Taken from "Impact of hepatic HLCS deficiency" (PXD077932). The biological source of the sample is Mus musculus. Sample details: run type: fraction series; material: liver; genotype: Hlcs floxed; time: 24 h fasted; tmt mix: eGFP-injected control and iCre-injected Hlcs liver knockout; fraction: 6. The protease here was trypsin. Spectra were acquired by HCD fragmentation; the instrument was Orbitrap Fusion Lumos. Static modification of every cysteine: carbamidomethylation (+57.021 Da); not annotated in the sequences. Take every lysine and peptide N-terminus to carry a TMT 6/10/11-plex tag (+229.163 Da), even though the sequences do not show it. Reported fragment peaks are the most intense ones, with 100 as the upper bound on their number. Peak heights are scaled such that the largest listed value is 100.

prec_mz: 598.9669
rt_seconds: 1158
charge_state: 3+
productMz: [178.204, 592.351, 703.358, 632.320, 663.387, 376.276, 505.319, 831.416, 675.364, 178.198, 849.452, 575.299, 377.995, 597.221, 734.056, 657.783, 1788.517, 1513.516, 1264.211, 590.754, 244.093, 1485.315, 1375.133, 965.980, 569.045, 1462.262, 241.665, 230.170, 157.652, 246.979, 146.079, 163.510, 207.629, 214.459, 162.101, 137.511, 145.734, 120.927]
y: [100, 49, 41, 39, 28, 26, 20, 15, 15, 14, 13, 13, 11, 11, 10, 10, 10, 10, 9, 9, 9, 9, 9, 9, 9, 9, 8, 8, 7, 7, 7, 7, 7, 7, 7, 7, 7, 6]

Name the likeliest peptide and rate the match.
GSSNGAQDGEASEK, 99%

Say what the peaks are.
376.276 is y1; 505.319 is y2; 592.351 is y3; 663.387 is y4; 849.452 is y6; 575.299 is b4; 632.320 is b5; 703.358 is b6; 831.416 is b7; 675.364 is a6; 244.093 is int(QD); 230.170 is cleaved tag

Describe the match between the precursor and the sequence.
Calculated m/z 598.9672 implies an error of -0.5 ppm.

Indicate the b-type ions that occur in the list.
b4, b5, b6 and b7.